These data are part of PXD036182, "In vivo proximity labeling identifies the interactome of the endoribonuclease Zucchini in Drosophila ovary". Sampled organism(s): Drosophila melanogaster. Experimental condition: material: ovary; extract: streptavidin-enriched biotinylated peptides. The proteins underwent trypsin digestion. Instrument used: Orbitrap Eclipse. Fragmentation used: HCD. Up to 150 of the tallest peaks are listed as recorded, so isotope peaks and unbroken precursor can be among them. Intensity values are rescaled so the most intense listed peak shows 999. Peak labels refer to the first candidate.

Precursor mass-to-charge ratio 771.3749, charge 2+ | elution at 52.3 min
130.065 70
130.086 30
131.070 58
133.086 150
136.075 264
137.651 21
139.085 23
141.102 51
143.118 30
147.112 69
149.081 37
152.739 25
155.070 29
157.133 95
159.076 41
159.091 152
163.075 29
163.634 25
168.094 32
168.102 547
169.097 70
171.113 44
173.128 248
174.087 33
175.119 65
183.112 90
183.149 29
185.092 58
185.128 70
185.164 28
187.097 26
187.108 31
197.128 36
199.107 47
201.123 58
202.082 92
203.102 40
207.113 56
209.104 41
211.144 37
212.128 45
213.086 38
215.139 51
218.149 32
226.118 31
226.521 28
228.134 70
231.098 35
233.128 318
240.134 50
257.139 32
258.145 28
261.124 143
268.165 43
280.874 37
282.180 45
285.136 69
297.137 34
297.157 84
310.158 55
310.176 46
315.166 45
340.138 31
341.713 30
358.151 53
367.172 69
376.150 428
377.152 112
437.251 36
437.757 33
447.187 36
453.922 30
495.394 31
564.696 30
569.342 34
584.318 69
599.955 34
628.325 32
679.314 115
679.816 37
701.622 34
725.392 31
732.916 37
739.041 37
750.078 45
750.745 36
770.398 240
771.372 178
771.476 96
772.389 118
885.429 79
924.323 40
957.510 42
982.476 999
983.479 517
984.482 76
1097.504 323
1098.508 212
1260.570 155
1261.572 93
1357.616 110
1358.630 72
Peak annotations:
y1 +R: 175.119
y3 +YV: 437.251
y4 +F: 584.318
y6 +DW: 885.429
y7 +P: 982.476
y8 +D: 1097.504
y9 +Y: 1260.570
y10 +P: 1357.616
y10++: 679.314
b2 +LA: 185.128
b3 +P: 282.180
a2: 157.133
parent++: 771.372
PYD internal: 376.150
APYD internal: 447.187
Y immonium: 136.075
W immonium: 159.091
PYD internal M+1: 377.152
y10++ M+1: 679.816
y7 M+1: 983.479
y7 M+2: 984.482
y8 M+1: 1098.508
y9 M+1: 1261.572
y10 M+1: 1358.630
Best hit: LAPYDPDWFYVR (confident, 99%)
Mods: none; Elemental formula: C76H100N16O19; Theoretical neutral mass: 1540.7351 Da; Precursor error: +0.1 ppm; Share of listed intensity explained: 47%; Bonds covered: 8 of 11; Protein: Small ribosomal subunit protein eS19A (RpS19a, P39018); Position in protein: 45-56; Protein's organism: Drosophila melanogaster; Specificity: one end was not made by the enzyme; Order taken from the database: L1-A2, D7-W8, Y10-V11